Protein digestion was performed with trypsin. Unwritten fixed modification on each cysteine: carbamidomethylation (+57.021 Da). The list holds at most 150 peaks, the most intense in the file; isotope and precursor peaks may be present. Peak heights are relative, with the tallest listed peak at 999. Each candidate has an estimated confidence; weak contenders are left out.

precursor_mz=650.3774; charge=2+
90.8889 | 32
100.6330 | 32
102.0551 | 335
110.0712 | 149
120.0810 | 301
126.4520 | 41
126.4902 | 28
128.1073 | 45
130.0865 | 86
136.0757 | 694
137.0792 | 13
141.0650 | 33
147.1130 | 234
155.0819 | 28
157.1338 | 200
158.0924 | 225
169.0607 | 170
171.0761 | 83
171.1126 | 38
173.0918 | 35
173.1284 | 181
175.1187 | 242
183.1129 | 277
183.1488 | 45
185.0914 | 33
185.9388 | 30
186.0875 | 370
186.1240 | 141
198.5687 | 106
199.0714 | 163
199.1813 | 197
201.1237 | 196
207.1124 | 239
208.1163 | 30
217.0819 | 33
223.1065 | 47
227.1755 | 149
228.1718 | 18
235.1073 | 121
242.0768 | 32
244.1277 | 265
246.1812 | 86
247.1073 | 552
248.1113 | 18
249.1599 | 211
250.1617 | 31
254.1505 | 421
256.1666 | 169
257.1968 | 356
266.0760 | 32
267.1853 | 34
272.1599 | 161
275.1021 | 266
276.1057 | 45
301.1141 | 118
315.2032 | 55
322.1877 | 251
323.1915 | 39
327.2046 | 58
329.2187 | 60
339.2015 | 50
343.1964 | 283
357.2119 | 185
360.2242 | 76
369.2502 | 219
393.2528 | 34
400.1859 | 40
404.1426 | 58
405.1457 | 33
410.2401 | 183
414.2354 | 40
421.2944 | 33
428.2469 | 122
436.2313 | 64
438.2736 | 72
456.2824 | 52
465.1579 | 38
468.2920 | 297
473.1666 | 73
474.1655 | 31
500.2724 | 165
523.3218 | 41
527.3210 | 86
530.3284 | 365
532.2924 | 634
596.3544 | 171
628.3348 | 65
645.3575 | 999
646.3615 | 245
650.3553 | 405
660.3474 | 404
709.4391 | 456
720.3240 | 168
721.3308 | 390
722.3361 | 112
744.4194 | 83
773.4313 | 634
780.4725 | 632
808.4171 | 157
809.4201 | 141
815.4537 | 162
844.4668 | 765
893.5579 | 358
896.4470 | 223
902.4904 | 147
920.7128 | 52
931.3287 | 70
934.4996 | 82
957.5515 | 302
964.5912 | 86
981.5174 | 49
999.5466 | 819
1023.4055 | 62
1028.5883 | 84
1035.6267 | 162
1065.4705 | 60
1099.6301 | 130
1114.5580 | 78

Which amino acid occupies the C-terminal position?
R (arginine).

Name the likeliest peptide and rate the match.
VTAALALQPM[Oxidation]IR (99%)

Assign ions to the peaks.
y1-NH3	158.0924
a2	173.1284
y1	175.1187
b2-H2O	183.1129
b2	201.1237
int(TAA)	244.1277
b3-H2O	254.1505
int(AAL)	256.1666
b3	272.1599
a4	315.2032
int(AALA)	327.2046
int(LQP)	339.2015
b4	343.1964
int(TAAL)	357.2119
int(ALAL)	369.2502
int(ALQP)	410.2401
b5-H2O	438.2736
b5	456.2824
y4-CH4SO	468.2920
b6	527.3210
y4	532.2924
y5-CH4SO	596.3544
y5	660.3474
y6-CH4SO	709.4391
y6	773.4313
y7-CH4SO	780.4725
y7	844.4668
y8-CH4SO	893.5579
y8	957.5515
y9-CH4SO	964.5912
y9	1028.5883
y10-CH4SO	1035.6267
y10	1099.6301